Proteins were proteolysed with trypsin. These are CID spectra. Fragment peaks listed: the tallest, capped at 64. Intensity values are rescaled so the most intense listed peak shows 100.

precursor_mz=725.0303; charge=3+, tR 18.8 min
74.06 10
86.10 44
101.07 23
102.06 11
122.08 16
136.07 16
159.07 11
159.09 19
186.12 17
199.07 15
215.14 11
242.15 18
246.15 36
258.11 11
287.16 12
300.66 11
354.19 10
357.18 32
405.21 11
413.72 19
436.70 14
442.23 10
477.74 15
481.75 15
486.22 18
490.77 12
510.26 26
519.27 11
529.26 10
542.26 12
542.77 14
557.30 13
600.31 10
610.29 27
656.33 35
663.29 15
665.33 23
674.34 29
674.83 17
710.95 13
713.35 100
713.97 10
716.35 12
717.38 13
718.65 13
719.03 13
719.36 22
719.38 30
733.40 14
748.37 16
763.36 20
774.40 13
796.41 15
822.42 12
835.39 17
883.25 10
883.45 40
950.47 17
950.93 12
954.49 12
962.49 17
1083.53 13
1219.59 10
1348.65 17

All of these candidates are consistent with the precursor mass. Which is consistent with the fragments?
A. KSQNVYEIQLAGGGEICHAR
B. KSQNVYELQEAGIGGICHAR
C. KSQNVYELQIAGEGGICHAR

B: KSQNVYELQEAGIGGICHAR.

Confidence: very strong, 99%
Explained peaks: 86.10 [imm(L/I)], 101.07 [imm(Q)], 102.06 [imm(E)], 136.07 [imm(Y)], 242.15 [int(LQ)], 246.15 [y2], 258.11 [int(QE)], 357.18 [y7++], 405.21 [y8-NH3++], 413.72 [y8++], 442.23 [y9++], 477.74 [y10++], 481.75 [b8++], 486.22 [y4], 542.26 [y11++], 542.77 [y11++ isotope], 557.30 [b5], 610.29 [b10++], 656.33 [y6], 665.33 [b12-H2O++], 674.34 [b12++], 713.35 [y7], 719.03 [p-H2O+++], 719.36 [p-NH3+++], 883.45 [y9], 954.49 [y10], 962.49 [b8], 1083.53 [y11], 1219.59 [b10]